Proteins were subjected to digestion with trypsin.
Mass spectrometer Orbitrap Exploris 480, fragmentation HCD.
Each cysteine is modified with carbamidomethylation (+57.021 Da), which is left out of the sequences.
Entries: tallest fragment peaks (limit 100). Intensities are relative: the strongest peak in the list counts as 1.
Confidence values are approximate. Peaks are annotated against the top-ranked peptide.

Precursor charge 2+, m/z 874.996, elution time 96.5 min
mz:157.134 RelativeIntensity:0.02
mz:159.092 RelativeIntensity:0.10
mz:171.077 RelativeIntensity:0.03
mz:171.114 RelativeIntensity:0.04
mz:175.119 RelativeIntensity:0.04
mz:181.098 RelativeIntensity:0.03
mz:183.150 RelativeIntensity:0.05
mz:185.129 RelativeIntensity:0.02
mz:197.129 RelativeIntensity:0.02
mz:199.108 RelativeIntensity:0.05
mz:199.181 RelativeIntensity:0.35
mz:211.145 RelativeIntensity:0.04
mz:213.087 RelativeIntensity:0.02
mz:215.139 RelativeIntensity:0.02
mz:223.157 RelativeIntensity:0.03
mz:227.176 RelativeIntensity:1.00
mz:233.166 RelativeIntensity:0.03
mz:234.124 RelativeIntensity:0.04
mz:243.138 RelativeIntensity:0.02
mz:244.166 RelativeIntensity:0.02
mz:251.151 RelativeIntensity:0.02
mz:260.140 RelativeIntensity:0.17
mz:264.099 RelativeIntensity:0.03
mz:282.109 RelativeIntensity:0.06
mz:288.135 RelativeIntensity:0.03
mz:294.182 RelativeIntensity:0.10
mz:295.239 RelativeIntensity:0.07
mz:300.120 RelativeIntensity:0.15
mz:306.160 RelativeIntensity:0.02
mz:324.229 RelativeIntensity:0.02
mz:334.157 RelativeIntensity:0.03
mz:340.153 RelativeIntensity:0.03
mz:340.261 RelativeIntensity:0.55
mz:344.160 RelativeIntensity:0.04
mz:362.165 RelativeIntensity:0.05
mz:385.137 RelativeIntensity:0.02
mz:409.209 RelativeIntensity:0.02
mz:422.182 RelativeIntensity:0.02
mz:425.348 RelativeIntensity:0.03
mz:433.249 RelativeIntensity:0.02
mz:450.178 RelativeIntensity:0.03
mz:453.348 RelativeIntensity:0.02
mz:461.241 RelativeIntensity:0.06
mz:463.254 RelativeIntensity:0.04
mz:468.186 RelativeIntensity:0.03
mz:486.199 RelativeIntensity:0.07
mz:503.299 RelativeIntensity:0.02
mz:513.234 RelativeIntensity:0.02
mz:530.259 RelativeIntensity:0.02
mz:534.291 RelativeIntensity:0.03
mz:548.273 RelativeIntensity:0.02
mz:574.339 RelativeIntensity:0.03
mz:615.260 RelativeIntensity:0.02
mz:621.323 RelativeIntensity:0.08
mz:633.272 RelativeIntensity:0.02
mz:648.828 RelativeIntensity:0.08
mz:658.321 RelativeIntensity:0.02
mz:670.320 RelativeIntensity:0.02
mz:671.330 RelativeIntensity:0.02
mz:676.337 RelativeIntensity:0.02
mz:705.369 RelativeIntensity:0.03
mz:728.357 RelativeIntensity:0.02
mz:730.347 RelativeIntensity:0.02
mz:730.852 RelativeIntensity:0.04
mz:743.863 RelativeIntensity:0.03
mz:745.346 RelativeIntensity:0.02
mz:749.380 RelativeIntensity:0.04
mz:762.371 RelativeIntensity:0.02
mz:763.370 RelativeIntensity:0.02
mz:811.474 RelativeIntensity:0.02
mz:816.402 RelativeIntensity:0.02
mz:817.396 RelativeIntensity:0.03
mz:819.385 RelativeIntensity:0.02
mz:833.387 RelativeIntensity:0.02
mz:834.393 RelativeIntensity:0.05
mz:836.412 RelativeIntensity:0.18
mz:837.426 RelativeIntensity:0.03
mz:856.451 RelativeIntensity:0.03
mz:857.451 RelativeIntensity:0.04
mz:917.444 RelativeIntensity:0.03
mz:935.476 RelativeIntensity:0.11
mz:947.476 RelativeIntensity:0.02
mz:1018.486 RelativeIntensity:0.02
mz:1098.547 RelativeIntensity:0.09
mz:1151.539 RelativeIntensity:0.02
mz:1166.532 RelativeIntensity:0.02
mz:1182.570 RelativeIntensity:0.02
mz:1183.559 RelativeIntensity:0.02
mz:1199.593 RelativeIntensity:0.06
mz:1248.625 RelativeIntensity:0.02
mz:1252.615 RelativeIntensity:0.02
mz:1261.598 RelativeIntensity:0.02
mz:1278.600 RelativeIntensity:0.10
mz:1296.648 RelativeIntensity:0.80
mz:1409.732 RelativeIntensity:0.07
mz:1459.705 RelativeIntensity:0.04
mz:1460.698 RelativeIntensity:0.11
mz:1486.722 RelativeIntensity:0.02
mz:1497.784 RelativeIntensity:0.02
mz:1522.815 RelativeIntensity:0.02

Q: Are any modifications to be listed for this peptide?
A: None to report.

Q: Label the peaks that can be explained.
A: 463.25 y4, 534.29 y5 +A, 621.32 y6 +S, 749.38 y7 +Q, 836.41 y8 +S, 935.48 y9 +V, 1098.55 y10 +Y, 1199.59 y11 +T, 1296.65 y12 +P, 648.83 y12++, 1409.73 y13 +I, 705.37 y13++, 1522.82 y14 +I, 227.18 b2 +LL, 340.26 b3 +I, 453.35 b4 +I, 819.39 y8-NH3, 1182.57 y11-NH3, 199.18 a2, 425.35 a4, 171.11 internal PT-CO, 181.10 internal PT-H2O, 183.15 internal IP-CO, 199.11 internal PT, 211.15 internal IP, 324.23 internal IIP, 461.24 internal PTYV, 548.27 internal PTYVS, 676.34 internal PTYVSQ

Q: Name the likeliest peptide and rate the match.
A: LLIIPTYVSQSATTNK [99%]

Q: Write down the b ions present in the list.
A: b2, b3 and b4.

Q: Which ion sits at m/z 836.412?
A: The peak at m/z 836.412 belongs to y8, i.e. the last 8 residues (SQSATTNK), charge 1+.

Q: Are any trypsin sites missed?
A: No missed cleavages.